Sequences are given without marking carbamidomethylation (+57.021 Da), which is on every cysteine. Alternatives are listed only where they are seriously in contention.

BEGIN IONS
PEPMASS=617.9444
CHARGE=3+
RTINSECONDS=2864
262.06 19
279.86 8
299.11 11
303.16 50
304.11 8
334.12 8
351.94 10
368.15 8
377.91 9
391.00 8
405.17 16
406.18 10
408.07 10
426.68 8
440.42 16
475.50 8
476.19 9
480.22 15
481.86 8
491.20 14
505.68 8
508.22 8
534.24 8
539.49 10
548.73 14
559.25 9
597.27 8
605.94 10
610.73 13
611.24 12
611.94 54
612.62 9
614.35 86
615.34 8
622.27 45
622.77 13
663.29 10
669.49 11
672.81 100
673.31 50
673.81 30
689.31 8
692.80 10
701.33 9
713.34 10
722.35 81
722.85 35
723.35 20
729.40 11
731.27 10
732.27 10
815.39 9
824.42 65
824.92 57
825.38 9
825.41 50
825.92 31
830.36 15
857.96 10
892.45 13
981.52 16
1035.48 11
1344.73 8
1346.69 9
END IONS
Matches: unidentified

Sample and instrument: Sample origin: Homo sapiens. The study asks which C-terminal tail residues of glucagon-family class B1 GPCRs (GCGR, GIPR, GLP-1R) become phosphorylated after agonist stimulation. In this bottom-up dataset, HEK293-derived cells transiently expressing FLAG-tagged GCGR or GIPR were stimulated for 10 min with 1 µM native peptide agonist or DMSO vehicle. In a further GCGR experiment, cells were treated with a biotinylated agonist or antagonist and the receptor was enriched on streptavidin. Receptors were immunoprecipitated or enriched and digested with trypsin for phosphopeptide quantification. Recorded for this sample: strain: FreeStyle 293-F; material: cells; treatment: GIP (1-42); dose: 1 µM; time: 10 min. Cleavage enzyme: trypsin. Fragments were measured at unit resolution, so match them within 0.5 m/z.